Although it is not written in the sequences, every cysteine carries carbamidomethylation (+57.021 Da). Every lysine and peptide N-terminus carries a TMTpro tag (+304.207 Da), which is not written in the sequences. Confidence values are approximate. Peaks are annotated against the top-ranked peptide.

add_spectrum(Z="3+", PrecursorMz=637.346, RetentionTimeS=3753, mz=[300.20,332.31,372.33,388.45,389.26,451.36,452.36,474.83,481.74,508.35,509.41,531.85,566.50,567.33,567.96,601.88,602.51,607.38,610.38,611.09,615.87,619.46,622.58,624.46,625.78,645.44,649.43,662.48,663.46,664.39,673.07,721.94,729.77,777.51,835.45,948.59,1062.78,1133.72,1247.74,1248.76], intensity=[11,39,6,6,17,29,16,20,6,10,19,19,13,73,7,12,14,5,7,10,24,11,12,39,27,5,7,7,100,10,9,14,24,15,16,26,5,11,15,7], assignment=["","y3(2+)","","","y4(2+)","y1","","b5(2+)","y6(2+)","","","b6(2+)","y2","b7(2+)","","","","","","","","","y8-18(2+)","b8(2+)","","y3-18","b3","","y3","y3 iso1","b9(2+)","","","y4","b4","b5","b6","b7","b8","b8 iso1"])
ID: TNEWINANPDK
Confidence: 99%
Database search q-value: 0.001
Measured neutral mass: 1909.016 Da
Residues whose order the peaks leave open: T1-E3

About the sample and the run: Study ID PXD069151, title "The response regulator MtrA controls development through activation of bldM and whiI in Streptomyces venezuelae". Species of origin: Streptomyces venezuelae. Sample conditions: strain: NRRL B-65442; material: mycelium from agar colonies; time: 5 days; mixed channels: wild type and mtrA deletion, each on MYM agar and R2YE agar; genome: NZ_CP018074.1. Proteins were subjected to digestion with trypsin. Run on Orbitrap Eclipse, fragmented with CID. Fragment tolerance: 0.5 m/z.